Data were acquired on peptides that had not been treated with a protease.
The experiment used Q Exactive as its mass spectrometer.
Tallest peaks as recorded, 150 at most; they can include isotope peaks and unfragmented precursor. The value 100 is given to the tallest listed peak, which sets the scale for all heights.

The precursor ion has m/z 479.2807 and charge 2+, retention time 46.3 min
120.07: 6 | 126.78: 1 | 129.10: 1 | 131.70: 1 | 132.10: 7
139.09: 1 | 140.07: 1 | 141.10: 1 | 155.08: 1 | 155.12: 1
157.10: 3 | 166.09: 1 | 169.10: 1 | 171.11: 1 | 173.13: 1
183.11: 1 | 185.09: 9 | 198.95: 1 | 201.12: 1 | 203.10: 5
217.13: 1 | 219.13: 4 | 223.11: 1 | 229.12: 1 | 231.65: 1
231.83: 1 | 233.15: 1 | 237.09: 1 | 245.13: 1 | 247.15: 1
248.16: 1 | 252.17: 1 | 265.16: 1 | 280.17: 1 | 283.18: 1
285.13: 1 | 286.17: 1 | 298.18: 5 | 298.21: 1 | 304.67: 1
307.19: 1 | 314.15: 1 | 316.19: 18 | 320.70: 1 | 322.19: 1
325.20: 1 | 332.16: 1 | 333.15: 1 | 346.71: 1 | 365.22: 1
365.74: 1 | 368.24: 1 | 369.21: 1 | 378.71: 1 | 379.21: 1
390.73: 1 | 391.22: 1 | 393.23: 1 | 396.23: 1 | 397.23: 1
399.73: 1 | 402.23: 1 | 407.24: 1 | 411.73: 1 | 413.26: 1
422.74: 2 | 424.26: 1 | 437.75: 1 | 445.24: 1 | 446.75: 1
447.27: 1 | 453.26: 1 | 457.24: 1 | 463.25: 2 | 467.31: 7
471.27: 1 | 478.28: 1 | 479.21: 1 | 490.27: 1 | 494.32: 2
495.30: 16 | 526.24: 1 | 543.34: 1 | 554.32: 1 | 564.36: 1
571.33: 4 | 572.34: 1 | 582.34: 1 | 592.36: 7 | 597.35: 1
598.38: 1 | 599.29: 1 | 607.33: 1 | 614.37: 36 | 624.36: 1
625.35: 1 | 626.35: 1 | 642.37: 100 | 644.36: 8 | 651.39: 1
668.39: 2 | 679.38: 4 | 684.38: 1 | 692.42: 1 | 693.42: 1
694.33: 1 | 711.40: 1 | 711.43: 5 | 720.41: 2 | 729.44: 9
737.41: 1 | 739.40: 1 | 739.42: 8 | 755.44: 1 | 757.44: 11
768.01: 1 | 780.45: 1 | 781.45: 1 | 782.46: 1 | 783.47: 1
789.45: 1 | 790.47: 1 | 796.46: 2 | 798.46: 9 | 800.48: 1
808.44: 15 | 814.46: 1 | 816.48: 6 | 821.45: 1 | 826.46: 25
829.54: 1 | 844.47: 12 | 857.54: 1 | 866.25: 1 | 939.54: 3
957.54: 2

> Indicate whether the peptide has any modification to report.
The answer is no.

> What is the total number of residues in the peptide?
The peptide is 9 residues long.

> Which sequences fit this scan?
1. APRAVFPSI: secure

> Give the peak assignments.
[(132.10, "y1"), (219.13, "y2"), (316.19, "y3"), (463.25, "y4"), (169.10, "b2"), (325.20, "b3"), (396.23, "b4"), (495.30, "b5"), (248.16, "b5++"), (642.37, "b6"), (739.42, "b7"), (826.46, "b8"), (201.12, "y2-H2O"), (298.18, "y3-H2O"), (445.24, "y4-H2O"), (307.19, "b3-H2O"), (379.21, "b4-NH3"), (624.36, "b6-H2O"), (625.35, "b6-NH3"), (808.44, "b8-H2O"), (141.10, "a2"), (368.24, "a4"), (467.31, "a5"), (614.37, "a6"), (711.43, "a7"), (798.46, "a8"), (157.10, "int(PS-CO)"), (171.11, "int(AV)"), (185.09, "int(PS)"), (217.13, "int(FP-CO)"), (245.13, "int(FP)"), (314.15, "int(FPS-H2O)"), (332.16, "int(FPS)"), (424.26, "int(PRAV)"), (571.33, "int(PRAVF)"), (668.39, "int(PRAVFP)"), (397.23, "b4 isotope"), (572.34, "int(PRAVF) isotope"), (626.35, "b6-NH3 isotope")]

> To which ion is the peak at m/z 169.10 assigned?
At m/z 169.10: b2, corresponding to the first 2 residues (AP), charge 1+.

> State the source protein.
Actin, cytoplasmic 2 (ACTG1, P63261), residues 26 to 34 (not unique: other genes encoding it, 9).

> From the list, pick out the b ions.
b2, b3, b4, b5, b6, b7 and b8.